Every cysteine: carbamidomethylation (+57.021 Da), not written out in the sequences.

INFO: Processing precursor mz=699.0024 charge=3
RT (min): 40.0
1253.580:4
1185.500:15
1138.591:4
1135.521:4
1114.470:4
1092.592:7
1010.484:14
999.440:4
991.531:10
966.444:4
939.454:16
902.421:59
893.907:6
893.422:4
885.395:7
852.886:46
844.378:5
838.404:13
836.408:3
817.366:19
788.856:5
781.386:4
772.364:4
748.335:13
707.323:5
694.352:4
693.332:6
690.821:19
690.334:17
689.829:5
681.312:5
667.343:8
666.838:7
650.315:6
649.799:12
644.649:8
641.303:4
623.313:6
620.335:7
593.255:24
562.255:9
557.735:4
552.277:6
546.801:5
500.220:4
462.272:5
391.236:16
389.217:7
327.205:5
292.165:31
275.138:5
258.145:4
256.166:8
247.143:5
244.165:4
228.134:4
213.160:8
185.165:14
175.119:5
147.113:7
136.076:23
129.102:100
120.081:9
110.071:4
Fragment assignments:
147.113  y_1+
389.217  y_3+
552.277  y_4+
623.313  y_5+
694.352  y_6+
781.386  y_7+
838.404  y_8+
939.454  y_9+
1010.484  y_10+
1138.591  y_11+
707.323  y_13++
788.856  y_14++
817.366  y_15++
852.886  y_16++
902.421  y_17++
644.649  y_18+++
292.165  b_2+
391.236  b_3+
462.272  b_4+
772.364  b_15++
129.102  y_1-H2O+
258.145  y_2-NH3+
844.378  y_16-NH3++
893.422  y_17-H2O++
893.907  y_17-NH3++
275.138  b_2-NH3+
693.332  prec-NH3+++
228.134  internal VAG
136.076  immonium Y
Top candidate: YKVAGYCDKATGSAAYNQK
Probability correct: 0.99
Mods: only the fixed ones
Formula: C91H139N25O30S
Error: +0.6 ppm
Matched intensity: 62%
Cleavages seen: 16 of 18
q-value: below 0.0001
Protein match: OmpA family protein (DWX27_06550, A0A3E4I2T6)
Protein positions: 320-338
Observed mass: 2093.985 Da
Stretches of unproven order: C7-D8, N17-Q18

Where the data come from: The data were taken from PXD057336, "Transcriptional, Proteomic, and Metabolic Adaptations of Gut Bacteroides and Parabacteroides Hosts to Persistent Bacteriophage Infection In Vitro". enzyme=trypsin. MS/MS on Orbitrap Exploris 480, fragmentation by HCD.